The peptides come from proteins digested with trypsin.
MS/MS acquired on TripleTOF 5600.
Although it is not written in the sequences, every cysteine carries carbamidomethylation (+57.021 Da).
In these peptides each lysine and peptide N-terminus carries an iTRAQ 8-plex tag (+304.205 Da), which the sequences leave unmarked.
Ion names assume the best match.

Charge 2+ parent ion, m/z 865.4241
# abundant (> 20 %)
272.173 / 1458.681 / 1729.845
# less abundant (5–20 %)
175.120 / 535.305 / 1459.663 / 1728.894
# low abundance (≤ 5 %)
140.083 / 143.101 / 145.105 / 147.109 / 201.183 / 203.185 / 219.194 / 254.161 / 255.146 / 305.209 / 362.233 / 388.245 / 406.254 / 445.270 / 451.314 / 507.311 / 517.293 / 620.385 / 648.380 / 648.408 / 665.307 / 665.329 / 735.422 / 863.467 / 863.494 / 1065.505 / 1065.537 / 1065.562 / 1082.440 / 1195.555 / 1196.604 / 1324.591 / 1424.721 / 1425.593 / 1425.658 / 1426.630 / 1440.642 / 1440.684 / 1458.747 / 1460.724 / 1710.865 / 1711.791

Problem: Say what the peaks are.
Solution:
y1 175.120
y2 272.173
y5 665.307
y9 1082.440
y10 1195.555
y11 1324.591
b1 406.254
b2 535.305
b3 648.380
b4 735.422
b5 863.467
b7 1065.537
b10 1458.681
y2-H2O 254.161
y2-NH3 255.146
b2-H2O 517.293
b10-H2O 1440.642
a2 507.311
a3 620.385
prec 1729.845

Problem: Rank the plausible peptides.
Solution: TELSQSDMFDPR (confidence 99%)

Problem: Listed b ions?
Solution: b1, b2, b3, b4, b5, b7 and b10.